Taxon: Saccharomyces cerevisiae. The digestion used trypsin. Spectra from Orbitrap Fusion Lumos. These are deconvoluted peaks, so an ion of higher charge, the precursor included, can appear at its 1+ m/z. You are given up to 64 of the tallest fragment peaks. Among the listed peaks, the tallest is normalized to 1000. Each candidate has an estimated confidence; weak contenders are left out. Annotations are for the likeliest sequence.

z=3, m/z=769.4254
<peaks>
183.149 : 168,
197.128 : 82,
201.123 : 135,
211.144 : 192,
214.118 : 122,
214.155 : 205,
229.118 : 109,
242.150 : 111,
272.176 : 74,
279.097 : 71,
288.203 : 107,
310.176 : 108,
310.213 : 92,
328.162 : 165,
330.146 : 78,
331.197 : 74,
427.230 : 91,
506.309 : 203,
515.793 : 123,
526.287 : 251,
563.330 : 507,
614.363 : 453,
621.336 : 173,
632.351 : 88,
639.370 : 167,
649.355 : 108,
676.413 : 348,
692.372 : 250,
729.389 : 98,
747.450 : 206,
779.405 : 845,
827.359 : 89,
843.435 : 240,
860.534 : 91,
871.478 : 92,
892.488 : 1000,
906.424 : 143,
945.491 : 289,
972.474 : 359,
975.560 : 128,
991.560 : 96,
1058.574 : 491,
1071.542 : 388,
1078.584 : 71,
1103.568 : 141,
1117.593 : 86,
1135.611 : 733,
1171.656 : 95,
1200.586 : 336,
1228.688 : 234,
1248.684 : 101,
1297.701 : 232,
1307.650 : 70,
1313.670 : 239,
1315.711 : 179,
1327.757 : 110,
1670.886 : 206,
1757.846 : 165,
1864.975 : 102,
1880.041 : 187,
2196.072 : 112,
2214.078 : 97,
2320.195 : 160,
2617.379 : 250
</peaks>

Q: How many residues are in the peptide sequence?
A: Peptide length = 22 residues.

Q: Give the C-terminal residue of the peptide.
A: R = arginine.

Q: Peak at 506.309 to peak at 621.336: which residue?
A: That is a gap of 115.027, so it matches aspartate (D) (residue mass 115.027).

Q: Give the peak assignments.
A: 506.309 = y(4); 621.336 = y(5); 692.372 = y(6); 779.405 = y(7); 892.488 = y(8); 991.560 = y(9); 1078.584 = y(10); 1135.611 = y(11); 1248.684 = y(12); 1880.041 = y(18); 214.118 = b(2); 328.162 = b(3); 427.230 = b(4); 945.491 = b(9); 1058.574 = b(10); 1171.656 = b(11); 1228.688 = b(12); 1315.711 = b(13); 1117.593 = y(11)-H2O; 1297.701 = b(13)-H2O; 649.355 = b(13)-H2O^2; 197.128 = int VP; 201.123 = int LS; 229.118 = int DI; 632.351 = int PHLGNI

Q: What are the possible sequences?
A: VNNVPHLGNIIGSVLSADIFAR
Estimated probability: 0.99

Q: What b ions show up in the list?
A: b2, b3, b4, b9, b10, b11, b12 and b13.

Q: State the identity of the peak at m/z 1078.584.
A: For m/z 1078.584, the assignment is y(10): the last 10 residues (SVLSADIFAR), charge 1+.